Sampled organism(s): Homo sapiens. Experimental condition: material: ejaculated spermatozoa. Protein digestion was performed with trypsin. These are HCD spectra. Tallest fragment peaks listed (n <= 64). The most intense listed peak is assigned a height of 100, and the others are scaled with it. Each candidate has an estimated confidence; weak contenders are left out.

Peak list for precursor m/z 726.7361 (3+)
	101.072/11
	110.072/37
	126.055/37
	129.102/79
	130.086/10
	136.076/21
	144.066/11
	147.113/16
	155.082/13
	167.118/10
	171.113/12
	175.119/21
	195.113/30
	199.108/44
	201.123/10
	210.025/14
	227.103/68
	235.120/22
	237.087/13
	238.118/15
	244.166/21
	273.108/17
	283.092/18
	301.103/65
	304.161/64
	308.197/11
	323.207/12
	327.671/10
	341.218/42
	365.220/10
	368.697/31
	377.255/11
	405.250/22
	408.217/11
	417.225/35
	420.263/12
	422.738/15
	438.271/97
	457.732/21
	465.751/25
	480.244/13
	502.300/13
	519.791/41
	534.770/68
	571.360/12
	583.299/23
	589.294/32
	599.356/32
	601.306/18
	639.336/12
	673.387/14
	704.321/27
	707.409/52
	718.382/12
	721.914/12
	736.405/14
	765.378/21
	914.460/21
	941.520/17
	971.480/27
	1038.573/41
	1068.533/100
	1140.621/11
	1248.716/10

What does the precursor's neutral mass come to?
A neutral mass of 2177.186 Da follows from (m/z − 1.00728) × 3.

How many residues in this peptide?
Number of residues: 20.

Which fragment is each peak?
110.072 Imm-H
129.102 y1-H2O
130.086 y1-NH3
144.066 a1
147.113 y1
167.118 int(PP-CO)
171.113 y3++
195.113 int(PP)
199.108 int(TP)
235.120 int(PH)
244.166 y2
273.108 a2
283.092 b2-H2O
301.103 b2
308.197 int(PPL)
323.207 y3-H2O
341.218 y3
368.697 b6++
405.250 int(PPPL)
408.217 b7-H2O++
417.225 b7++
420.263 y4-H2O
422.738 y8++
438.271 y4
465.751 b8++
502.300 int(PPPPL)
519.791 y10++
599.356 int(PPPPPL)
601.306 int(PPHPAT)
639.336 b5
673.387 y13++
707.409 y7
718.382 b6-H2O
721.914 y14++
736.405 b13++
941.520 y9
1038.573 y10
1140.621 b10
1248.716 y12

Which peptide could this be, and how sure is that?
(+42.01)-EEIKPPPPPLPPHPATPPPK - near certain

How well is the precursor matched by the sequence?
Taking 726.7368 as the calculated m/z, the error equals -0.9 ppm.